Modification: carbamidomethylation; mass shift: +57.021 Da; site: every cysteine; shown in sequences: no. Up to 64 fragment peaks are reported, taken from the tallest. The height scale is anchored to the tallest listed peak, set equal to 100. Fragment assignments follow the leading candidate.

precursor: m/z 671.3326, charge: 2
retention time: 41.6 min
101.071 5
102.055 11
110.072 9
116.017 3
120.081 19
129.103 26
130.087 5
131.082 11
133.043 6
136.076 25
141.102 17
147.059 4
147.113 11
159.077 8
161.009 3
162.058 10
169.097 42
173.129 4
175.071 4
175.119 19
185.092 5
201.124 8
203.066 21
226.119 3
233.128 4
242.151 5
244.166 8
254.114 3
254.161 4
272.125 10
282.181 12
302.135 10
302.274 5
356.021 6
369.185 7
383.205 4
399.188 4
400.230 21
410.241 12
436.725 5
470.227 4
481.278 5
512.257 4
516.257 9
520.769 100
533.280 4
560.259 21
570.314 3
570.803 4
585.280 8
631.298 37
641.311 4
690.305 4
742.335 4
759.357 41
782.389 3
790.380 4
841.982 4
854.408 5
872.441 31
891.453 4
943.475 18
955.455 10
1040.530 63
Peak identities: 175.119 is y1 +R, 400.230 is y3 +PQ, 560.259 is y4 +C, 631.298 is y5 +A, 759.357 is y6 +Q, 872.441 is y7 +L, 436.725 is y7²⁺, 943.475 is y8 +A, 1040.530 is y9 +P, 520.769 is y9²⁺, 203.066 is b2 +SD, 302.135 is b3 +V, 399.188 is b4 +P, 470.227 is b5 +A, 383.205 is y3-NH3, 742.335 is y6-NH3, 512.257 is y9-NH3²⁺, 175.071 is a2, 141.102 is int. PA-CO, 169.097 is int. PA, 226.119 is int. PQ, 242.151 is int. LQ, 282.181 is int. PAL, 410.241 is int. PALQ, 481.278 is int. PALQA, 641.311 is int. PALQAC, 101.071 is imm(Q), 133.043 is imm(C(cam))
Proposed peptide: SDVPALQACPQR (firm)
Elemental formula: C55H92N18O19S | Theoretical neutral mass: 1340.6507 Da | Mass error: -0.0 ppm | Cleavages seen: 9 of 11 | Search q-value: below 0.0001 | Stretches of unproven order: S1-D2, P10-Q11

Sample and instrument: The digest was prepared with trypsin. For these measurements the instrument was Q Exactive HF-X and fragmentation was done by HCD.